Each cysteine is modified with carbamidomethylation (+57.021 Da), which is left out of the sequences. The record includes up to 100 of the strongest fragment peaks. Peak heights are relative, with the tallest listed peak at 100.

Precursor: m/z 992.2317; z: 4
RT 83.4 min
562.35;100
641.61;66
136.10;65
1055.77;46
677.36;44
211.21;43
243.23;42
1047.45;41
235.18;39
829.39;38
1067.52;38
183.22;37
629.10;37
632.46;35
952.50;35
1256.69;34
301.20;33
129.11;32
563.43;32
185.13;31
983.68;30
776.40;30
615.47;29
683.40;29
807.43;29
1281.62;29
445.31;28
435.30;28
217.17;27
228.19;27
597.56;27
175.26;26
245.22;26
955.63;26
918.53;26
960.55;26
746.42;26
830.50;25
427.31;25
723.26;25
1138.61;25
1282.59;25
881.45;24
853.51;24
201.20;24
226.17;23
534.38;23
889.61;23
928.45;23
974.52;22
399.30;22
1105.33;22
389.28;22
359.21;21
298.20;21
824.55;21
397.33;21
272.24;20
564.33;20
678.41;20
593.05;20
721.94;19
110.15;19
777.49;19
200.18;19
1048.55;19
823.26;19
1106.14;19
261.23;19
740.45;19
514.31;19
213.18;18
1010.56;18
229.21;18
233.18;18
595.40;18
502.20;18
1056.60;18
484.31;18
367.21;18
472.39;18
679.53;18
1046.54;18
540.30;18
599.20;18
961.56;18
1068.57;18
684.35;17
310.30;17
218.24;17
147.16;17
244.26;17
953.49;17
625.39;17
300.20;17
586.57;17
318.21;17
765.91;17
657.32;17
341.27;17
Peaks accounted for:
* 562.35 = y5
* 641.61 = y12(2+)
* 136.10 = immonium Y
* 1055.77 = y19(2+)
* 677.36 = y6
* 243.23 = a3
* 1047.45 = y10
* 1067.52 = b11
* 952.50 = b10
* 563.43 = y5+i
* 776.40 = y7
* 683.40 = b7
* 1281.62 = y12
* 445.31 = y8(2+)
* 175.26 = y1
* 955.63 = y17(2+)
* 960.55 = y9
* 427.31 = b9(2+)
* 1282.59 = y12+i
* 853.51 = b9
* 534.38 = b11(2+)
* 889.61 = y8
* 399.30 = b5
* 1105.33 = y20(2+)
* 824.55 = y15(2+)
* 678.41 = y6+i
* 110.15 = immonium H
* 777.49 = y7+i
* 1048.55 = y10+i
* 740.45 = b8
* 961.56 = y9+i
* 1068.57 = b11+i
* 953.49 = b10+i
* 300.20 = a4
Peptide call: AAQGAFHGIVDYTESPLVSIDFNHDPHSAIVDGTQTR [0.99]
Molecular formula: C174H261N49O58 | Calculated monoisotopic mass: 3964.8980 Da | Precursor mass error: -0.1 ppm | Matched intensity: 41% | Bond coverage: 18 of 36 | Observed mass: 3964.898 Da

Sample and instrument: Taxon: Salmonella phage SPN3US. Sample details: material: cells; medium: M9CA medium with glucose. For digestion, trypsin was used. The spectra were recorded on Orbitrap Fusion Lumos. The fragment scans are low resolution (about ±0.5 m/z).